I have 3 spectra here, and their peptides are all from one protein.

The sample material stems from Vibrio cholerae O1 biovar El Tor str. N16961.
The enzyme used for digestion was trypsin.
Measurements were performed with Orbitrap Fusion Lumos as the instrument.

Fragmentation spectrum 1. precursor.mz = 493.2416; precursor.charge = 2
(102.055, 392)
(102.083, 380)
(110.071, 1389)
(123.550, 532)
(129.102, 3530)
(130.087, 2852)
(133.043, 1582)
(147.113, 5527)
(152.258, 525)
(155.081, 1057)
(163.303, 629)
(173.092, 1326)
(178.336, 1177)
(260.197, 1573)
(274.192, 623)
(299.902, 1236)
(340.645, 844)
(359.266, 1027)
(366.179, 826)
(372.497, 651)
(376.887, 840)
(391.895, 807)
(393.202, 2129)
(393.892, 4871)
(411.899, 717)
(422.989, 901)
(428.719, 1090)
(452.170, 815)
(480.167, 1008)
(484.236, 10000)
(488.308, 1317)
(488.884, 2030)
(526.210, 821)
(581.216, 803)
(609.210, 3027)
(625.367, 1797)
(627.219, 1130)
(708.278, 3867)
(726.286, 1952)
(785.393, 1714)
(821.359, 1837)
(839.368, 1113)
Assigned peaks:
- 484.24: p-H2O(2+)
- 147.11: y1
- 708.28: b6-H2O
- 129.10: y1-H2O
- 609.21: b5-H2O
- 130.09: y1-NH3
- 393.20: y6(2+)
- 726.29: b6
- 821.36: b7-H2O
- 625.37: y5
- 785.39: y6
- 133.04: imm(C(cam))
- 260.20: y2
- 110.07: imm(H)
- 173.09: a2
- 488.31: y4
- 627.22: b5
- 839.37: b7
- 428.72: y7(2+)
- 359.27: y3
- 480.17: b4-H2O
- 366.18: int(HEV)
- 526.21: int(C[Carbamidomethyl]HEV)
- 102.06: a1
Peptide call: EAC[Carbamidomethyl]HEVLK
How sure: 0.99
Next best: none found

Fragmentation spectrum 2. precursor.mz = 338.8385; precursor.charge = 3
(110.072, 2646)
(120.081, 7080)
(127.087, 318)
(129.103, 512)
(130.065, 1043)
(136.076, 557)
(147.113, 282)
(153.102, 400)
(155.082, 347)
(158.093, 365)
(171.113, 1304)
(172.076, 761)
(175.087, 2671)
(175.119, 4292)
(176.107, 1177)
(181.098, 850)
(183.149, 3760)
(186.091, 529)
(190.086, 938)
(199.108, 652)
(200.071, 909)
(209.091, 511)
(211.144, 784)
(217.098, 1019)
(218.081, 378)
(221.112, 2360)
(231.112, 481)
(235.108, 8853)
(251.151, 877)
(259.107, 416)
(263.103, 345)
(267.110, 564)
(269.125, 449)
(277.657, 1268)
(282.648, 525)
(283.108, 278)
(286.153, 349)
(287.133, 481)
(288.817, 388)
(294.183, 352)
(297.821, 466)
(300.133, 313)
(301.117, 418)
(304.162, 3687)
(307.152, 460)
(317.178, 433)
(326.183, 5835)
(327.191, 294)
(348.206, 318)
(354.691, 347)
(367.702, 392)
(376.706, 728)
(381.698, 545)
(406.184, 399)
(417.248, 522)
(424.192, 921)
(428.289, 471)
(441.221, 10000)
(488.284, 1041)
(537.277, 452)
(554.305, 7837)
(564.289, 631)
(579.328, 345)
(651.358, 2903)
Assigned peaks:
- 441.22: y3
- 235.11: a2
- 554.31: y4
- 120.08: imm(F)
- 326.18: y5(2+)
- 175.12: y1
- 183.15: int(PL-CO)
- 304.16: y2
- 651.36: y5
- 110.07: imm(H)
- 221.11: y3(2+)
- 171.11: int(TP-CO)
- 277.66: y4(2+)
- 424.19: y3-NH3
- 251.15: int(LH)
- 181.10: int(TP-H2O)
- 211.14: int(PL)
- 376.71: y6(2+)
- 199.11: int(TP)
- 267.11: int(HE)
- 287.13: y2-NH3
- 537.28: y4-NH3
- 317.18: y5-H2O(2+)
- 367.70: y6-H2O(2+)
- 158.09: y1-NH3
- 286.15: y2-H2O
- 263.10: b2
- 348.21: int(PLH)
Peptide call: DFTPLHER
How sure: 0.99
Next best: none found

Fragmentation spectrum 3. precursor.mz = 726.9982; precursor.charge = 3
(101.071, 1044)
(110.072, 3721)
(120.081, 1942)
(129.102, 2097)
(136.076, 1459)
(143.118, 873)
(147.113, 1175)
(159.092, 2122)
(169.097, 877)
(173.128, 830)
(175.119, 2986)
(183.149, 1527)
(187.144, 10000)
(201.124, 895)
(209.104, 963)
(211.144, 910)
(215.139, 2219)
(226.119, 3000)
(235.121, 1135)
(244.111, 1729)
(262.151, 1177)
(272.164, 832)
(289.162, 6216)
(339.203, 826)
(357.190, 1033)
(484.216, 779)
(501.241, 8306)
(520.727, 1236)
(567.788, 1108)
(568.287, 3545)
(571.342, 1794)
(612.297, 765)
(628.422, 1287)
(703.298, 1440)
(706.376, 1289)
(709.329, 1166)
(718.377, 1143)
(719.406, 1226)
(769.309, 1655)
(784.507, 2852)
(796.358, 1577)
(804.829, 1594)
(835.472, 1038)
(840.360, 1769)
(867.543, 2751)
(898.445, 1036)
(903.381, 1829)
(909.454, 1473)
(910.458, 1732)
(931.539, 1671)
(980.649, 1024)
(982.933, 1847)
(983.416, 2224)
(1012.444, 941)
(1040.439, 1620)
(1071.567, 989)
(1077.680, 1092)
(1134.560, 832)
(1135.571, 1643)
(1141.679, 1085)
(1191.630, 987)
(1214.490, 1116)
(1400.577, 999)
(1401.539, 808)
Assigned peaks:
- 187.14: a2
- 501.24: y4
- 289.16: y2
- 110.07: imm(H)
- 175.12: y1
- 215.14: b2
- 159.09: imm(W)
- 982.93: y16(2+)
- 840.36: y7
- 769.31: y12(2+)
- 804.83: y13(2+)
- 703.30: y6
- 1214.49: y10
- 357.19: int(IGW)
- 1400.58: y11
- 209.10: int(AH)
- 272.16: b3
- 484.22: y4-NH3
Peptide call: TIGWIAHWNEMHSDPDNR
How sure: 0.99
Next best: none found

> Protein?
Citrate synthase (VC_2092, Q9KQA8).

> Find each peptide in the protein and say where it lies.
EACHEVLK (323-330), TIGWIAHWNEMHSDPDNR (391-408), DFTPLHER (423-430).

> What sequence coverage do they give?
34/431 residues (8%).